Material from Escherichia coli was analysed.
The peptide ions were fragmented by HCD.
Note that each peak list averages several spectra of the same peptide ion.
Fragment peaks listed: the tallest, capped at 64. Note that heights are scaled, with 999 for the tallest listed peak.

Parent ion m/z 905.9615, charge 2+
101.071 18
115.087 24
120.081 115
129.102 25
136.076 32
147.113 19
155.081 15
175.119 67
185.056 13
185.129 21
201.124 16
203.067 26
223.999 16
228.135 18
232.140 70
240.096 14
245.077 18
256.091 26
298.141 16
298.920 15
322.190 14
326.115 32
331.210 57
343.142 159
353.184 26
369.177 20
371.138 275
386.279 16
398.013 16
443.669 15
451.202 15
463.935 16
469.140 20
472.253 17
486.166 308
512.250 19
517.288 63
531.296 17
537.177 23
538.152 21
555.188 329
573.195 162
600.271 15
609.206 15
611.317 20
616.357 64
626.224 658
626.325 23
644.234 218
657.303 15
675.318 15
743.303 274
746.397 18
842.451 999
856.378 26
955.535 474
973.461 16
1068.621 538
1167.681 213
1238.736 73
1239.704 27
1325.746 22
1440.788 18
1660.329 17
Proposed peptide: C[Pyro-carbamidomethyl]NIDSAVLLPEVWVGR, 99%
PTMs: cyclised carbamidomethylation on C1
Calculated mass: 1809.9084 Da
Backbone bonds with an ion: 12 of 15
Organism: Escherichia coli
Labelled peaks: 175.119: y1 | 185.056: internal DS-H2O | 203.067: internal DS | 228.135: internal NI | 232.140: y2 | 331.210: y3 | 343.142: a3 | 371.138: b3 | 469.140: b4-NH3 | 486.166: b4 | 512.250: internal PEVW | 517.288: y4 | 555.188: b5-H2O | 573.195: b5 | 611.317: internal PEVWV | 616.357: y5 | 626.224: b6-H2O | 644.234: b6 | 743.303: b7 | 842.451: y7 | 955.535: y8 | 1068.621: y9 | 1167.681: y10 | 1238.736: y11 | 1325.746: y12 | 1440.788: y13